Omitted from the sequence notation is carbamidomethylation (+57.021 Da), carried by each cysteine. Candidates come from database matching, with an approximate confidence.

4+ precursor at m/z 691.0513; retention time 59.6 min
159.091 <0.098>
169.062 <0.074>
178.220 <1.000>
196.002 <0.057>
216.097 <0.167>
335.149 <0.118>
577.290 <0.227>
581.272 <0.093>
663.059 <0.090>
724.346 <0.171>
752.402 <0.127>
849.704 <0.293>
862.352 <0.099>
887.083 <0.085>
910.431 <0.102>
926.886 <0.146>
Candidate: SQLESHSDQNMHQAEEWFK(gg)CR [90%]
Matched intensity: 30%
Bond coverage: 5 of 20
Protein match: Neurofilament medium polypeptide (NEFM, P07197)
Location: 275-295
Taxon: Homo sapiens
Order taken from the database: S1-Q2, L3-E16, C20-R21
Marked peaks: [(335.149, "y2"), (577.290, "y3"), (724.346, "y4"), (910.431, "y5"), (216.097, "b2"), (159.091, "imm(W)")]

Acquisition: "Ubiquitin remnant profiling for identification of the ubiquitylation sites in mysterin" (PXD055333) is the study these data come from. Sample species: Homo sapiens. Conditions of this sample: strain: HEK293T; material: cells; extract: K-ε-GG ubiquitin remnant peptide enrichment. The peptides result from digestion with trypsin. Note that the data were acquired on Orbitrap Fusion Lumos with HCD fragmentation.